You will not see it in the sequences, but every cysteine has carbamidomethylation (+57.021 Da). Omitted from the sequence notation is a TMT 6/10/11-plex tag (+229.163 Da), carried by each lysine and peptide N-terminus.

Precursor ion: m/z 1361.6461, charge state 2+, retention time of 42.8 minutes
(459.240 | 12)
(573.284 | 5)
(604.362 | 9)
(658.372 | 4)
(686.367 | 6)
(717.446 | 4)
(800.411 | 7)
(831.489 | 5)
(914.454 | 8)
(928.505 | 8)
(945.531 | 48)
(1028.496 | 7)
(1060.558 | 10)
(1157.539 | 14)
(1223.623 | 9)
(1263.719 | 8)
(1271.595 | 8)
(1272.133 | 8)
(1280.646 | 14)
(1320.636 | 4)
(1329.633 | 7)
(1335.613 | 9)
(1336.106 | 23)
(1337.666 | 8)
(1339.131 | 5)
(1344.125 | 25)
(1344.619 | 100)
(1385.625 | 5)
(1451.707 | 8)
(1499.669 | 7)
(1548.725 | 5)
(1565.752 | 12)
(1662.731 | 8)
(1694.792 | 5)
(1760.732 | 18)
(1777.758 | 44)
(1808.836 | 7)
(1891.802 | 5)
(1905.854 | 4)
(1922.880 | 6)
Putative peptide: NDNINNNENNNYDNNINNK, very strong
Modifications: only the fixed ones
Molecular formula: C104[13C]8H174N34[15N]2O43
Error: +1.2 ppm
Intensity explained: 59%
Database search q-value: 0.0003
From protein: Uncharacterized protein (PF3D7_1021700, Q8IJI6)
Protein positions: 895-913
Species: Plasmodium falciparum
Stretches of unproven order: N1-D2, N17-K19
Peak annotations: b2 at 459.24, b3 at 573.28, y3 at 604.36, a4 at 658.37, b4 at 686.37, y4 at 717.45, b5 at 800.41, y5 at 831.49, b6 at 914.45, y6-NH3 at 928.51, y6 at 945.53, b7 at 1028.50, y7 at 1060.56, b8 at 1157.54, y8 at 1223.62, y9-NH3 at 1320.64, y9 at 1337.67, b10 at 1385.63, y10 at 1451.71, b11 at 1499.67, y11-NH3 at 1548.73, y11 at 1565.75, b12 at 1662.73, y12 at 1694.79, b13-NH3 at 1760.73, b13 at 1777.76, y13 at 1808.84, b14 at 1891.80, y14-NH3 at 1905.85, y14 at 1922.88

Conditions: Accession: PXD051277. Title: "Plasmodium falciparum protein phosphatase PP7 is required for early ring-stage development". This sample is of Plasmodium falciparum 3D7 origin. Recorded for this sample: strain: 3D7 DiCre PP7-HA:loxP; material: schizonts (saponin-lysed parasite pellet); medium: RPMI 1640 with Albumax II in human erythrocytes; extract: SMOAC phosphopeptide enrichment, basic reversed-phase fractionation; tmt channels: vehicle (DMSO) vs rapamycin-induced PP7 disruption, 5 each; fraction: fraction 4. Proteins were proteolysed with trypsin. Spectra were recorded on Orbitrap Eclipse using CID fragmentation.